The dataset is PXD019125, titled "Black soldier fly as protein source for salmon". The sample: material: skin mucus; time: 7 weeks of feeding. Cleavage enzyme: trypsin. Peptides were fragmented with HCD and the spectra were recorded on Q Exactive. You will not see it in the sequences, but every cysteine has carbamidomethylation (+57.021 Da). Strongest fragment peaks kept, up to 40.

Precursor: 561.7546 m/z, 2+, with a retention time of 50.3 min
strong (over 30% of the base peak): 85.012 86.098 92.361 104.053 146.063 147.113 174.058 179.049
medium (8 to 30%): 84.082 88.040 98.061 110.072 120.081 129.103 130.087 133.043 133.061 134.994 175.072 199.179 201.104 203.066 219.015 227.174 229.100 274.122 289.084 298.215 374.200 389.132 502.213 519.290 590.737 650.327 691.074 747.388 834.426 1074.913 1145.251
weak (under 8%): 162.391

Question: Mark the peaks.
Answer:
  147.113 y(1)
  519.290 y(4)
  650.327 y(5)
  747.388 y(6)
  374.200 y(6)++
  834.426 y(7)
  174.058 b(1)
  289.084 b(2)
  129.103 y(1)-H2O
  130.087 y(1)-NH3
  146.063 a(1)
  175.072 int DS-CO
  201.104 int PM-CO
  203.066 int DS
  229.100 int PM
  274.122 int CL
  389.132 int PMC
  502.213 int PMCL
  84.082 immonium K-NH3
  86.098 immonium L/I
  88.040 immonium D
  104.053 immonium M
  133.043 immonium C(cam)

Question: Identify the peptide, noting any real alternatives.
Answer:
1. [Acetyl]-MDSPMCLVK: high

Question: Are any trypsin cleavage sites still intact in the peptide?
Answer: Zero.

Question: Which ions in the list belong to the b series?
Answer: b1 and b2.

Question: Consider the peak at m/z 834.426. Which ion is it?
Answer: Identity of m/z 834.426: y(7) - the last 7 residues (SPMCLVK), charge 1+.

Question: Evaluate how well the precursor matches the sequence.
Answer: Calculated m/z 561.7532 implies an error of +2.4 ppm.